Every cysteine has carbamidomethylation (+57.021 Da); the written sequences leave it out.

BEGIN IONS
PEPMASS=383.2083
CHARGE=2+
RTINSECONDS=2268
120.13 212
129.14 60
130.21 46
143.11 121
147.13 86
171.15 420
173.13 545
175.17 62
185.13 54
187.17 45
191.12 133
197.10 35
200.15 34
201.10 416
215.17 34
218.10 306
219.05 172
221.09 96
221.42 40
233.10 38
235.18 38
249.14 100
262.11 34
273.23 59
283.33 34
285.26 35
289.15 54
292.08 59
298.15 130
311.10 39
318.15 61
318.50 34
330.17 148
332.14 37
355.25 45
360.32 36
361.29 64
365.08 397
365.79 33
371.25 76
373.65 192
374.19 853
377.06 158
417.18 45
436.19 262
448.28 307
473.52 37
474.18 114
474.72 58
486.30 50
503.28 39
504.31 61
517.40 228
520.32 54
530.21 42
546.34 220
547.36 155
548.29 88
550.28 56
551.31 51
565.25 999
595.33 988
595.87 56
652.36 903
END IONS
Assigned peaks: 147.13 y1; 218.10 y2; 448.28 y4; 595.33 y5; 298.15 y5++; 652.36 y6; 171.15 b2; 129.14 y1-H2O; 200.15 y2-H2O; 201.10 y2-NH3; 330.17 y3-NH3; 530.21 b5-H2O; 143.11 a2; 520.32 a5; 374.19 parent-H2O++; 120.13 immonium F
Assignment: LGFTEAK 0.95
PTMs: none
Formula: C35H56N8O11
Monoisotopic mass: 764.4069 Da
Error: -6.3 ppm
Matched intensity: 48%
Protein: IPT/TIG domain-containing protein (AB1Y20_017818, A0AB34JN64)
Observed mass: 764.402 Da
Stretches of unproven order: T4-E5

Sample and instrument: Sample source (organism): Prymnesium parvum. Sample details: strain: 12B1; material: lyophilized cell pellet; extract: tryptic peptides (urea/SDS lysate). The enzyme used for digestion was trypsin. Precursors were fragmented using CID; instrument: Orbitrap Fusion. Expect fragment mass errors of up to 0.5 m/z.